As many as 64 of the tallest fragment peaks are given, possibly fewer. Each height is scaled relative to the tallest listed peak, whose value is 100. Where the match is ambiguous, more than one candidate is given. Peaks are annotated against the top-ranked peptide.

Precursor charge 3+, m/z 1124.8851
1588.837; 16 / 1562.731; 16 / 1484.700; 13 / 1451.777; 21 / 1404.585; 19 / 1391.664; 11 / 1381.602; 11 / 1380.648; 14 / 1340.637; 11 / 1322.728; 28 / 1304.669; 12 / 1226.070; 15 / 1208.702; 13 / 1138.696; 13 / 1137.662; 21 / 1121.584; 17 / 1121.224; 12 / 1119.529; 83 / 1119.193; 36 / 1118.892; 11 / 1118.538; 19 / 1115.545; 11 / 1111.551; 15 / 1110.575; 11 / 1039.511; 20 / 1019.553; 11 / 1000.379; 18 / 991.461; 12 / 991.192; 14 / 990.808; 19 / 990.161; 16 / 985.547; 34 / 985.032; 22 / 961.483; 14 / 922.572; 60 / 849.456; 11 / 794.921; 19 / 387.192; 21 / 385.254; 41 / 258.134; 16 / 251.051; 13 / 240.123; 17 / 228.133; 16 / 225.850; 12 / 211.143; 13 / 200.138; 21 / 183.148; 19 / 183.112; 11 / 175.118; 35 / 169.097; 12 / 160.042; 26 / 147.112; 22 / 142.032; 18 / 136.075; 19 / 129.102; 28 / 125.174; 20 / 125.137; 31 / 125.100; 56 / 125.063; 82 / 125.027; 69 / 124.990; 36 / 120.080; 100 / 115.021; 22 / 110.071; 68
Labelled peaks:
* 110.071 = H immonium
* 120.080 = F immonium
* 175.118 = y1
* 385.254 = y3
* 794.921 = y14^2+
* 922.572 = y8
* 985.032 = y18^2+
* 990.161 = y26^3+
* 1118.892 = prec-18^3+
* 1137.662 = y10
* 1208.702 = y11
* 1226.070 = b21^2+
* 1322.728 = y12
* 1404.585 = b11
* 1451.777 = y13
* 1588.837 = y14
Sequence: RTFPLC[Carbamidomethyl]FDDHDPAVIHENASQPEVLVPIR (0.90)
Modified residues: carbamidomethylation on C6
Molecular formula: C150H230N42O45S
Theoretical neutral mass: 3371.6721 Da
Precursor error: -11.4 ppm
Explained intensity: 32%
Bond coverage: 10 of 28
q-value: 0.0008
Taxon: Homo sapiens
Measured neutral mass: 3371.633 Da

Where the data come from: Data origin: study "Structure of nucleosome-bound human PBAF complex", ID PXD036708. Sample: Homo sapiens. Conditions of this sample: strain: Expi293F; material: purified recombinant PBAF complex bound to acetylated nucleosome; treatment: DSS cross-linking with ADP-BeF3. Cleavage enzyme: trypsin. Peptides were fragmented with HCD and the spectra were recorded on Q Exactive.